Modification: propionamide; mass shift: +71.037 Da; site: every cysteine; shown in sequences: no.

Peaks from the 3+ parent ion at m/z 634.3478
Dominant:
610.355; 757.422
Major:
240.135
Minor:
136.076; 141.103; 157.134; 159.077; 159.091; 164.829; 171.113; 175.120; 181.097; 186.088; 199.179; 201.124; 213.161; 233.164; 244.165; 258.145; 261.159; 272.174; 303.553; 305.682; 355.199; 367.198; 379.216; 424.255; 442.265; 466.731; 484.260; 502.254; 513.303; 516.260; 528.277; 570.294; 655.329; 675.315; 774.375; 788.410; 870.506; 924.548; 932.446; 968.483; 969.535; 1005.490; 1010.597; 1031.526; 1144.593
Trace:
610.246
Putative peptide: GTVVM(+15.99)KDGQVIFPAPTPK
Estimated probability: 99%
Other possibilities: none in contention
Mods: oxidation on M5; Theoretical neutral mass: 1900.0128 Da; Matched intensity: 70%; Source protein: NAD(P) transhydrogenase, mitochondrial (NNT, P11024); Species: Bos taurus; Order not fixed by the main ion series: G1-T2, V4-Q9, P15-T16, P17-K18
Peak assignments: b2 159.077; int GQ 186.088; int TV 201.124; int VI 213.161; int IF-CO 233.164; b3-H2O 240.135; y2 244.165; b3 258.145; int IF 261.159; y6²⁺ 305.682; int PAPT 367.198; y7²⁺ 379.216; y4-H2O 424.255; y4 442.265; b9²⁺ 466.731; y5 513.303; b10²⁺ 516.260; y6 610.355; y7 757.422; y8 870.506; b9 932.446; b10 1031.526; b11 1144.593

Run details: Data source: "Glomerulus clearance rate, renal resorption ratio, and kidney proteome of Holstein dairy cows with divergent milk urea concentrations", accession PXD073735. Sample: Bos taurus. The sample: strain: German Holstein; material: kidney cortex and medulla; medium: total mixed ration, 15% crude protein. Enzyme used for proteolysis: trypsin. Instrument: Q Exactive HF.